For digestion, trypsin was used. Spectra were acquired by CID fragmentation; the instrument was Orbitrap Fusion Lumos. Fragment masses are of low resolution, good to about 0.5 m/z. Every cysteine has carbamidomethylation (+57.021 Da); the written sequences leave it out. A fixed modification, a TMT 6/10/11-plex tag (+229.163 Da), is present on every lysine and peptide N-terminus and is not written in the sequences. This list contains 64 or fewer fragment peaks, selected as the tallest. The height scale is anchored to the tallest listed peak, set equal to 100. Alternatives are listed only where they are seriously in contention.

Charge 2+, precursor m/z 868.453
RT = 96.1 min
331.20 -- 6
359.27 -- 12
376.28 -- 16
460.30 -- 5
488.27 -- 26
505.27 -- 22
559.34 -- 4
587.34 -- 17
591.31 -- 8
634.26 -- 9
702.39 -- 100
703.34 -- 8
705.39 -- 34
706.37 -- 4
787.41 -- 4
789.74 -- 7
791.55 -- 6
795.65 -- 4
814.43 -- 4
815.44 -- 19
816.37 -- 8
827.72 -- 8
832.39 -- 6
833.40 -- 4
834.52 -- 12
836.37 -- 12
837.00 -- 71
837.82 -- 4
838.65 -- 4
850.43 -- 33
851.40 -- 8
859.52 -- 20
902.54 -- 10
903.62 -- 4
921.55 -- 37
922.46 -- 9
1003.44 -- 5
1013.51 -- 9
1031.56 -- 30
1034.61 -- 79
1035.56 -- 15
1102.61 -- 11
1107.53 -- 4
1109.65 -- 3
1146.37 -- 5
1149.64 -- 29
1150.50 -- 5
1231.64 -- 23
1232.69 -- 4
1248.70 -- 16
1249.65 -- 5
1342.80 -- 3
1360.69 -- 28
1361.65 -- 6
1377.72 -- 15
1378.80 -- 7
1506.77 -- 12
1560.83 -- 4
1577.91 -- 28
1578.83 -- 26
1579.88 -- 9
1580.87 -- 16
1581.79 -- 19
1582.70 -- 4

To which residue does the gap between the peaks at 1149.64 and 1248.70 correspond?
The two peaks differ by 99.06; this matches valine (V), residue mass 99.07.

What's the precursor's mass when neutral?
1734.891 Da, obtained as 2 × (m/z − 1.00728).

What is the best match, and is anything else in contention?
{"EEVDISEAEEK": "secure"}

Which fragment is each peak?
702.39  b4
1034.61  y7
921.55  y6
705.39  y4
1031.56  b7
1149.64  y8
1360.69  b10
488.27  b2
1231.64  b9
505.27  y2
859.52  precursor-H2O++
815.44  b5
587.34  b3
1248.70  y9
376.28  y1
1035.56  y7 iso1
1377.72  y10
359.27  b1
834.52  y5
1102.61  b8
902.54  b6
634.26  y3
922.46  y6 iso1
1013.51  b7-H2O
816.37  b5 iso1
703.34  b4 iso1
1378.80  y10 iso1
1361.65  b10 iso1
331.20  a1
1150.50  y8 iso1
1249.65  y9 iso1
460.30  a2
787.41  a5
559.34  a3
706.37  y4 iso1
1232.69  b9 iso1
1342.80  b10-H2O